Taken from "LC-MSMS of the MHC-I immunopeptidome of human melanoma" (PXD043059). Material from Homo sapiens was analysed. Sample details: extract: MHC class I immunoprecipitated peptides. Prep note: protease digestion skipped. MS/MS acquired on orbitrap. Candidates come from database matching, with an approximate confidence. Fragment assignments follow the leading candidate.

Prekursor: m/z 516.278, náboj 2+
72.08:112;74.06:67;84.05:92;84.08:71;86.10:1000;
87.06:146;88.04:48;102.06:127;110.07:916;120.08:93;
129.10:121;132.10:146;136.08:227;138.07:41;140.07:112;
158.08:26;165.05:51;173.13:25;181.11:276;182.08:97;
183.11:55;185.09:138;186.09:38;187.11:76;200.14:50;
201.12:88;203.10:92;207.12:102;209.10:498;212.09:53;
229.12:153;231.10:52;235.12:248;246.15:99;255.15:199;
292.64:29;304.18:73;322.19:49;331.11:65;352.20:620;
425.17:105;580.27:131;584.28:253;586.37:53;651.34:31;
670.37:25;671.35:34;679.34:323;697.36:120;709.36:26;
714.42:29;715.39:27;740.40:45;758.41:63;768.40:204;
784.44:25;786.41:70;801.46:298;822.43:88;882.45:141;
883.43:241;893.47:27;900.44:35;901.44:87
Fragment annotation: y(1) +L = 132.10, y(2) +N = 246.15, y(5) +RLA = 586.37, y(6) +Q = 714.42, y(7) +S = 801.46, b(2) +ET = 231.10, b(6) = 715.39, b(7) +A = 786.41, b(8) +N = 900.44, y(2)-NH3 = 229.12, y(7)-NH3 = 784.44, b(5)-H2O = 584.28, b(5)-H2O++ = 292.64, b(6)-H2O = 697.36, b(7)-H2O = 768.40, b(8)-H2O = 882.45, b(8)-NH3 = 883.43, a(1) = 102.06, a(2) = 203.10, imm T = 74.06, imm E-H2O = 84.05, imm L/I = 86.10, imm N = 87.06
Leading candidate: ETSQRLANL
Probability correct: 0.99
PTMs: none
Formula: C42H74N14O16
Monoisotopic mass: 1030.5407 Da
Bonds covered: 6 of 8
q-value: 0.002
Protein: Serine hydroxymethyltransferase, mitochondrial (SHMT2, P34897)
Residues: 477-485